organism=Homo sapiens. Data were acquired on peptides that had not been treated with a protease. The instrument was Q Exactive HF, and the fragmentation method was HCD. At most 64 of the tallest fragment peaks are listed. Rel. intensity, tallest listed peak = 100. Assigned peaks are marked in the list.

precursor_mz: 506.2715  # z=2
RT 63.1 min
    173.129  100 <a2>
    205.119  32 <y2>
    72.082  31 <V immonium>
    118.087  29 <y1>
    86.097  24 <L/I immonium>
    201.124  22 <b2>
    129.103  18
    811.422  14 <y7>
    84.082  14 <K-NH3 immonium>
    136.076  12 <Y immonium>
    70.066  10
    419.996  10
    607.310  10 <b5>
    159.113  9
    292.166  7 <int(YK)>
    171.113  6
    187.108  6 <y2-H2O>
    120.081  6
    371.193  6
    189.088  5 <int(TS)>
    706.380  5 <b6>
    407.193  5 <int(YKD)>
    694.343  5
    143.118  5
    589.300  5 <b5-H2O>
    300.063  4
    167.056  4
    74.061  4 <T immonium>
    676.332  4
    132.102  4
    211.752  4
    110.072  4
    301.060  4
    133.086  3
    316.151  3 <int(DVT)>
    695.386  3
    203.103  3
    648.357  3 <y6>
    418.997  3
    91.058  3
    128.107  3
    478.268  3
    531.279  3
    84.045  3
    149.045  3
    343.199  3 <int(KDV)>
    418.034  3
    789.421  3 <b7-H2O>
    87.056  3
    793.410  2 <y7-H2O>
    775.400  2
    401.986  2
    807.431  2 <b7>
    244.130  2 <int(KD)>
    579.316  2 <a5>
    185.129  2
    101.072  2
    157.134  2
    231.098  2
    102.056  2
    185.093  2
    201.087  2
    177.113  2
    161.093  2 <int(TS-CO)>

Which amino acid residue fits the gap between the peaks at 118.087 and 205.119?
The observed gap, 87.032, agrees with the residue mass of serine (S), 87.032.

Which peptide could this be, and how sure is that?
SIYKDVTSV
P(correct): 99%

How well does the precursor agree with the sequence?
Taking 506.2715 as the calculated m/z, the error equals 0.0 ppm.

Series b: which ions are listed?
b2, b5, b6 and b7.